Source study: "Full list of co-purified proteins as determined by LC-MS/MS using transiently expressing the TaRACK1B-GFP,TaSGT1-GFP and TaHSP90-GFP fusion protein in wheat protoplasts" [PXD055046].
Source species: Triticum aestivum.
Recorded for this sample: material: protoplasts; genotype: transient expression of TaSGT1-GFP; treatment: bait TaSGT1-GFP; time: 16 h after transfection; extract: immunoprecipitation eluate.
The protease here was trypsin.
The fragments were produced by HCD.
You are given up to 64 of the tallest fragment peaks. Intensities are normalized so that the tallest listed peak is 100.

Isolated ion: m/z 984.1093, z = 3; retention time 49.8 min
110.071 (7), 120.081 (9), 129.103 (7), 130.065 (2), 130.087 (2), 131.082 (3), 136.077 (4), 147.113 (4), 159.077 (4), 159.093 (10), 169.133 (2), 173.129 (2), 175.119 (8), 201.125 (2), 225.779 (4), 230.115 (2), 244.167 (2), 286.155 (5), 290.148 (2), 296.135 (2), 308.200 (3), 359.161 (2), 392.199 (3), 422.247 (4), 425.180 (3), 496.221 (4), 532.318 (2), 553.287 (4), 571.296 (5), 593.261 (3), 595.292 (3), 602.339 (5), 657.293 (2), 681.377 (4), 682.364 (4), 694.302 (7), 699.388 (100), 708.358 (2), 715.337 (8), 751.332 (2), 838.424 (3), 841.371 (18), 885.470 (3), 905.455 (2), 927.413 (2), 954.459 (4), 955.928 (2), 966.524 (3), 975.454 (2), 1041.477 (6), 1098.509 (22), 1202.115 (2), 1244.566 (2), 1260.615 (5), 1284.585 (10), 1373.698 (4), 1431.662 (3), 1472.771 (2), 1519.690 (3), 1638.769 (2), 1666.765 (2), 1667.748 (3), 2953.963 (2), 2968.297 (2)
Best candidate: SAAEAERPGSSGSGSTSFWGSIFTSSEDR (very high, 99%)
Mods: none | Formula: C123H184N36O49 | Calculated monoisotopic mass: 2949.3013 Da | Matched intensity: 36% | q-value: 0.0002 | Order not fixed by the main ion series: S1-A2, A5-R7, P8-G14, S15-S17, S25-E27
Peak identities: 120.081: immonium F | 131.082: a2 | 159.077: b2 | 159.093: immonium W | 175.119: y1 | 230.115: b3 | 290.148: y2 | 359.161: b4 | 593.261: y5 | 657.293: b15-H2O 2+ | 694.302: y6 | 715.337: b7 | 751.332: b17-H2O 2+ | 841.371: y7 | 954.459: y8 | 1041.477: y9 | 1098.509: y10 | 1244.566: b14 | 1284.585: y11 | 1431.662: y12 | 1519.690: b17